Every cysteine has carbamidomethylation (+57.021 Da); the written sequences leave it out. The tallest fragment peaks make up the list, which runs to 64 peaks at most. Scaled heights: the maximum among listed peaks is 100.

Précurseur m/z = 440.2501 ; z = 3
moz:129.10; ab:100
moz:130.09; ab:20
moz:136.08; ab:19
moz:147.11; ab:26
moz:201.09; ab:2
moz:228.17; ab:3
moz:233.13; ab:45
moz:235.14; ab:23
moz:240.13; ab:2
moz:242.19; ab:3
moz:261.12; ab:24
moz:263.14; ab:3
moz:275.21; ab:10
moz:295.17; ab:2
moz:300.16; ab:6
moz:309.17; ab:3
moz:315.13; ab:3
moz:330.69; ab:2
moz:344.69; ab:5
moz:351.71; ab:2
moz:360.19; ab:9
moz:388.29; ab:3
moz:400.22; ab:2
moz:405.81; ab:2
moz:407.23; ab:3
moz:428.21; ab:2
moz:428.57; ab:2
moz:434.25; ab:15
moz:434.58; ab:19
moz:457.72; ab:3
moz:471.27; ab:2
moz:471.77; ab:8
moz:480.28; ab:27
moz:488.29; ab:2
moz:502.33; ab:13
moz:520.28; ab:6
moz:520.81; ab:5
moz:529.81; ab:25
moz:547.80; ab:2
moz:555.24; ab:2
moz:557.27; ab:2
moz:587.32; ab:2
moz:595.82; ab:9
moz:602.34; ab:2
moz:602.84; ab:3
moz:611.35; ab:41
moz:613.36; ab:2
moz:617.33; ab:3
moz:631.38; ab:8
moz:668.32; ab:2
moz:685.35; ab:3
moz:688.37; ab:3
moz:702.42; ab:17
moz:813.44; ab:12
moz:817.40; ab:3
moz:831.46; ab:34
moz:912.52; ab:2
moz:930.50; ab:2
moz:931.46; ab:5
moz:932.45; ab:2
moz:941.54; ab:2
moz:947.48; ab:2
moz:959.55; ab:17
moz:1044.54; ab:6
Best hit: PYVKEAENLKK 99%
Calculated mass: 1317.7293 Da
Precursor mass error: -0.6 ppm
Matched intensity: 92%
Bonds covered: 10 of 10
Stretches of unproven order: none
Identified fragments: 147.11 is y_1 | 275.21 is y_2 | 388.29 is y_3 | 502.33 is y_4 | 631.38 is y_5 | 702.42 is y_6 | 351.71 is y_6++ | 831.46 is y_7 | 959.55 is y_8 | 480.28 is y_8++ | 529.81 is y_9++ | 611.35 is y_10++ | 261.12 is b_2 | 360.19 is b_3 | 488.29 is b_4 | 617.33 is b_5 | 309.17 is b_5++ | 344.69 is b_6++ | 817.40 is b_7 | 931.46 is b_8 | 1044.54 is b_9 | 129.10 is y_1-H2O | 130.09 is y_1-NH3 | 613.36 is y_5-H2O | 813.44 is y_7-H2O | 407.23 is y_7-H2O++ | 941.54 is y_8-H2O | 471.27 is y_8-H2O++ | 471.77 is y_8-NH3++ | 520.81 is y_9-H2O++ | 602.34 is y_10-H2O++ | 602.84 is y_10-NH3++ | 300.16 is b_5-H2O++ | 457.72 is b_8-NH3++ | 233.13 is a_2 | 434.25 is precursor-H2O+++ | 434.58 is precursor-NH3+++ | 201.09 is int(EA) | 228.17 is int(VK) | 235.14 is int(YV-CO) | 242.19 is int(LK) | 263.14 is int(YV) | 315.13 is int(AEN) | 520.28 is int(YVKE) | 136.08 is Imm-Y

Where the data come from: The sample derives from Homo sapiens. The experiment used HCD for fragmentation.